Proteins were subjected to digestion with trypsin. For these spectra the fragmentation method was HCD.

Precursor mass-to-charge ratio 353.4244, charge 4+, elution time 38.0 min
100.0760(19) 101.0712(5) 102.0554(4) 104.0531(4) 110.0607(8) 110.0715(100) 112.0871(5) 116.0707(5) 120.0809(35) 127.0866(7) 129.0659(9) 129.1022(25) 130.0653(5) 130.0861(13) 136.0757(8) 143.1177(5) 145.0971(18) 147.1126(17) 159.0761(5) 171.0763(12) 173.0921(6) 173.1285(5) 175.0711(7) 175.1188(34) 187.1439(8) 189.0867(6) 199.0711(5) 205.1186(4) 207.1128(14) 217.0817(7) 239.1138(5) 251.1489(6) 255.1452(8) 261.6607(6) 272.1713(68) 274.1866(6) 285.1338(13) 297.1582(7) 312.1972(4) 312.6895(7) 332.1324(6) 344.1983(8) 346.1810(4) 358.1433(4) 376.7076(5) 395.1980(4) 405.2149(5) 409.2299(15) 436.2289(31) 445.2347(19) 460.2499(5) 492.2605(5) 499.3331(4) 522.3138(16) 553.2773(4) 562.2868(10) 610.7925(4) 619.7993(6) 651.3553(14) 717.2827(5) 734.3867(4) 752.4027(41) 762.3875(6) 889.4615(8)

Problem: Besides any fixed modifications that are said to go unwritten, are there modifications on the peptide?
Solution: The answer is no.

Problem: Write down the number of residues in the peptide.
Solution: Number of residues: 12.

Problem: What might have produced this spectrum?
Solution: ATDSFHTELHPR
How sure: high

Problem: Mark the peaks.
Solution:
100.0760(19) [?] 101.0712(5) [?] 102.0554(4) [Imm-E] 104.0531(4) [?] 110.0607(8) [?] 110.0715(100) [Imm-H] 112.0871(5) [Imm-R-NH3] 116.0707(5) [?] 120.0809(35) [Imm-F] 127.0866(7) [?] 129.0659(9) [?] 129.1022(25) [?] 130.0653(5) [?] 130.0861(13) [?] 136.0757(8) [?] 143.1177(5) [?] 145.0971(18) [a2] 147.1126(17) [?] 159.0761(5) [?] 171.0763(12) [?] 173.0921(6) [b2] 173.1285(5) [?] 175.0711(7) [?] 175.1188(34) [y1] 187.1439(8) [?] 189.0867(6) [int(TD-CO)] 199.0711(5) [int(TD-H2O)] 205.1186(4) [y3²⁺] 207.1128(14) [?] 217.0817(7) [int(TD)] 239.1138(5) [int(HT)] 251.1489(6) [int(LH)] 255.1452(8) [y2-NH3] 261.6607(6) [y4²⁺] 272.1713(68) [y2] 274.1866(6) [?] 285.1338(13) [int(FH)] 297.1582(7) [y7³⁺] 312.1972(4) [?] 312.6895(7) [?] 332.1324(6) [?] 344.1983(8) [?] 346.1810(4) [y8³⁺] 358.1433(4) [?] 376.7076(5) [y6²⁺] 395.1980(4) [?] 405.2149(5) [?] 409.2299(15) [y3] 436.2289(31) [y7-H2O²⁺] 445.2347(19) [y7²⁺] 460.2499(5) [?] 492.2605(5) [?] 499.3331(4) [?] 522.3138(16) [y4] 553.2773(4) [y9-H2O²⁺] 562.2868(10) [y9²⁺] 610.7925(4) [y10-H2O²⁺] 619.7993(6) [y10²⁺] 651.3553(14) [y5] 717.2827(5) [?] 734.3867(4) [y6-H2O] 752.4027(41) [y6] 762.3875(6) [?] 889.4615(8) [y7]

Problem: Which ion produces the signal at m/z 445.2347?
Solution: m/z 445.2347 = y7²⁺; the last 7 residues (HTELHPR), charge 2+.

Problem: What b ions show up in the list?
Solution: b2.